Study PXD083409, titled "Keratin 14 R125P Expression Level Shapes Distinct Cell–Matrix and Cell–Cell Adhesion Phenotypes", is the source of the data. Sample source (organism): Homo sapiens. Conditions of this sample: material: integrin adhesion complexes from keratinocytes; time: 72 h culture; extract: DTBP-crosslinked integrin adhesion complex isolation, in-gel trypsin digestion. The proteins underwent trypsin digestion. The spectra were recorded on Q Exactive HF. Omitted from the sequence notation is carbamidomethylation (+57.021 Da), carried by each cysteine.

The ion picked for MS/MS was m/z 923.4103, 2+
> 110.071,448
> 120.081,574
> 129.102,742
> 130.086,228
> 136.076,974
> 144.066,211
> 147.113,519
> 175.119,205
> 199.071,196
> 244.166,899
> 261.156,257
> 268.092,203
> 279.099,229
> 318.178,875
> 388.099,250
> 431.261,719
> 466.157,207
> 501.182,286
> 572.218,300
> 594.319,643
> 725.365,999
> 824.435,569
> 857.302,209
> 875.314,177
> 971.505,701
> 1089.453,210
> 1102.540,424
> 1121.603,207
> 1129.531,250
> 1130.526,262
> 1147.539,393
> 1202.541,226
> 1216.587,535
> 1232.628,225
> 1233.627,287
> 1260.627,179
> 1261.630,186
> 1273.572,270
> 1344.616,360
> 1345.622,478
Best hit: (ac)-ENGGTENMFVMYLGNK
Reliability: 0.55
Other candidates: none in contention
Measured neutral mass: 1844.806 Da
Interpreted peaks:
immonium F 120.081
y_1-H2O 129.102
y_1-NH3 130.086
immonium Y 136.076
a_1 144.066
y_1 147.113
y_2 261.156
b_2-H2O 268.092
y_3 318.178
y_4 431.261
y_5 594.319
y_6 725.365
y_7 824.435
b_8-H2O 857.302
b_8 875.314
y_8 971.505
y_9 1102.540
y_10 1216.587
y_11 1345.622